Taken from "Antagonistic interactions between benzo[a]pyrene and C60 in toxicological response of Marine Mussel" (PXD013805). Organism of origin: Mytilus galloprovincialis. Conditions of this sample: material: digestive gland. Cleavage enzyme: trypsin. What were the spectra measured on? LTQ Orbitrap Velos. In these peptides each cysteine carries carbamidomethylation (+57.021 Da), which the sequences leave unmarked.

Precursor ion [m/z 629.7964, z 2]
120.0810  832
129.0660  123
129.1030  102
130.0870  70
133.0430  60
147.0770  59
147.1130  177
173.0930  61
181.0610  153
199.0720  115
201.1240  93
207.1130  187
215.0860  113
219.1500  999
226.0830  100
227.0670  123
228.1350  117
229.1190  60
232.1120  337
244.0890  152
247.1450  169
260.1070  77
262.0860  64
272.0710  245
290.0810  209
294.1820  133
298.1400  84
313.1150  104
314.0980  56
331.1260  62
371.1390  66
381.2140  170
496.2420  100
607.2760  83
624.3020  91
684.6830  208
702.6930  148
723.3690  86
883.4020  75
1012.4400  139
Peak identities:
- 120.0810: imm. F
- 129.1030: y1-H2O
- 130.0870: y1-NH3
- 133.0430: imm. C(cam)
- 147.1130: y1
- 201.1240: int. VE-CO
- 219.1500: a2
- 228.1350: int. VQ
- 229.1190: int. VE
- 232.1120: int. CV-CO
- 247.1450: b2
- 260.1070: int. CV
- 262.0860: int. EC-CO
- 272.0710: int. EC-H2O
- 290.0810: int. EC
- 294.1820: y2
- 313.1150: int. QDS-H2O
- 331.1260: int. QDS
- 381.2140: y3
- 496.2420: y4
- 607.2760: y5-NH3
- 624.3020: y5
- 723.3690: y6
- 883.4020: y7
- 1012.4400: y8
Likeliest peptide: FVECVQDSFK
Chance of being right: 0.99
Elemental formula: C56H83N13O18S; Precursor error: +6.6 ppm; Explained intensity: 73%; Bond coverage: 8 of 9; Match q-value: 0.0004; Organism: Mytilus galloprovincialis; Precursor neutral mass: 1257.578 Da